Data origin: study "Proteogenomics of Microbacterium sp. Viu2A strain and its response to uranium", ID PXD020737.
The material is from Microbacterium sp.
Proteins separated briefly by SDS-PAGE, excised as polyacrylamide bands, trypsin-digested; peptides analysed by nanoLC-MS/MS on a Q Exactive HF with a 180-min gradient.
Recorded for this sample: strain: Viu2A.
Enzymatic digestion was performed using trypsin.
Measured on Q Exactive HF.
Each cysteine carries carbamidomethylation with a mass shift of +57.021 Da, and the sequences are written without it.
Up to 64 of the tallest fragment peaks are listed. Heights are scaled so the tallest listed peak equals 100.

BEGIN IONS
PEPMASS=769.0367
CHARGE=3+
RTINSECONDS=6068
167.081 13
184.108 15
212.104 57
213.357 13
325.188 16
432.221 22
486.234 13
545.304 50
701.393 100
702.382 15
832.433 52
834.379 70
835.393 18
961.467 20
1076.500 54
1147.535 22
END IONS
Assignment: MPSAVGYQPNLADEMGVLQER
Reliability: fairly confident
Error: +0.2 ppm | Measured neutral mass: 2304.088 Da
Marked peaks: 184.11 -> internal-PN-CO, 212.10 -> internal-PN, 325.19 -> internal-PNL, 432.22 -> y(3), 486.23 -> b(5), 545.30 -> y(4), 701.39 -> y(6), 832.43 -> y(7), 834.38 -> b(8), 961.47 -> y(8), 1076.50 -> y(9), 1147.54 -> y(10)